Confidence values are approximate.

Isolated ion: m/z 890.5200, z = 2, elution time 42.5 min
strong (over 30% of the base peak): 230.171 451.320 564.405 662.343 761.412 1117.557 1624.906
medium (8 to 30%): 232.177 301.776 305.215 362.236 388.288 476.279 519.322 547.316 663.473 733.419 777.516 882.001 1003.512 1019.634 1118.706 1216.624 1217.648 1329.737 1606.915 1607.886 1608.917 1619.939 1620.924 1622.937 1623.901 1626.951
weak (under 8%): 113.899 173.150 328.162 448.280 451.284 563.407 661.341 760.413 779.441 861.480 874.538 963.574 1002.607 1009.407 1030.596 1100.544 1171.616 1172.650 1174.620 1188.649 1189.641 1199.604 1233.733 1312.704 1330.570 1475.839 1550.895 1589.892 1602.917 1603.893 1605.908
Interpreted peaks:
m/z 451.32: y1
m/z 564.41: y2
m/z 663.47: y3
m/z 777.52: y4
m/z 362.24: b1
m/z 476.28: b2
m/z 547.32: b3
m/z 662.34: b4
m/z 761.41: b5
m/z 1003.51: b7
m/z 1117.56: b8
m/z 1216.62: b9
m/z 874.54: y5-NH3
m/z 1199.60: b9-NH3
m/z 448.28: a2
m/z 519.32: a3
m/z 733.42: a5
m/z 882.00: precursor-NH3(2+)
m/z 328.16: NNV internal
m/z 305.22: intact tag
Plausible peptides:
  (+304.21)-GNADVQNNVLK(+304.21) (90%)
Calculated mass: 1779.0136 Da
Cleavages seen: 9 of 10

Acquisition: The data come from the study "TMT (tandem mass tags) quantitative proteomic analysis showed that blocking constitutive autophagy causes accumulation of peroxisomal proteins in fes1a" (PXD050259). The sample is from Arabidopsis thaliana. Recorded for this sample: material: seedlings; medium: MS solid medium. The proteins were cleaved with trypsin. Instrument and fragmentation method: Q Exactive HF, HCD.